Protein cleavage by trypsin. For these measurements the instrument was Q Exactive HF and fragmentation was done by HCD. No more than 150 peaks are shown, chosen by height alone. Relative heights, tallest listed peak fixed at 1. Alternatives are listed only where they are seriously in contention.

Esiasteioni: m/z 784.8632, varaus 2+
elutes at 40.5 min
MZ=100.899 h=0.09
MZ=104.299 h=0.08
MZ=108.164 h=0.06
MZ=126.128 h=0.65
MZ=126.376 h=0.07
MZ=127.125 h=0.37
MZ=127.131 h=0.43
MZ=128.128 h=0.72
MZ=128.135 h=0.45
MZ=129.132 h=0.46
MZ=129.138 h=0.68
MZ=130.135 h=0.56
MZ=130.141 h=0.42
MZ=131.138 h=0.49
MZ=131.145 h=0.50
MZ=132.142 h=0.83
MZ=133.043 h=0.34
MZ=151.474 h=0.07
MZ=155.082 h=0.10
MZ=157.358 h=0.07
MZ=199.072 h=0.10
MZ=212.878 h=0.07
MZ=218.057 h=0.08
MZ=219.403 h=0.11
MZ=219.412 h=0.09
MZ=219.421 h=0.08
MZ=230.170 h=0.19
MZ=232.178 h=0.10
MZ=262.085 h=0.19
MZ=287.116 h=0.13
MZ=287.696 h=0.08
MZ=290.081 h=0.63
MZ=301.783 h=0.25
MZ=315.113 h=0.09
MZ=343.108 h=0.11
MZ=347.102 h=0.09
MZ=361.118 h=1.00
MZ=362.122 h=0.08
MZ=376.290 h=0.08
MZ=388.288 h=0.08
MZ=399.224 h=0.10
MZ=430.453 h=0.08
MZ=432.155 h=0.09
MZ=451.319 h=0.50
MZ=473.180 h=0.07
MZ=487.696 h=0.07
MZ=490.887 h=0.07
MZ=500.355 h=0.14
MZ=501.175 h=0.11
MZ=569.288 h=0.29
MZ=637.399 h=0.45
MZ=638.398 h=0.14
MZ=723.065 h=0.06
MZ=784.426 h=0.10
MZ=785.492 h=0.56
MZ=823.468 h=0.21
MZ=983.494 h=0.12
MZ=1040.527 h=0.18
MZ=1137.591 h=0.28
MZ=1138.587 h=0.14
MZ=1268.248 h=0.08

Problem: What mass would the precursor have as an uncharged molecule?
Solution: 1567.712 Da; that is (m/z − 1.00728) times 2.

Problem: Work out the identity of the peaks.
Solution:
* 451.319 = y1
* 637.399 = y2
* 823.468 = y4
* 983.494 = y5
* 569.288 = y7(2+)
* 290.081 = b2
* 361.118 = b3
* 432.155 = b4
* 343.108 = b3-H2O
* 262.085 = a2
* 155.082 = int. PG
* 218.057 = int. GC(+57.02)
* 315.113 = int. PGC(+57.02)
* 347.102 = int. C(+57.02)GE
* 501.175 = int. PGC(+57.02)GE
* 133.043 = imm. C(cam)
* 126.128 = tag reporter
* 127.125 = tag reporter
* 127.131 = tag reporter
* 128.128 = tag reporter
* 128.135 = tag reporter
* 129.132 = tag reporter
* 129.138 = tag reporter
* 130.135 = tag reporter
* 130.141 = tag reporter
* 131.138 = tag reporter
* 131.145 = tag reporter
* 132.142 = tag reporter
* 362.122 = b3 M+1
* 638.398 = y2 M+1

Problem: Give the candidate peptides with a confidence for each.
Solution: C(+57.02)EAAPGC(+57.02)GEWK(+304.21), 0.99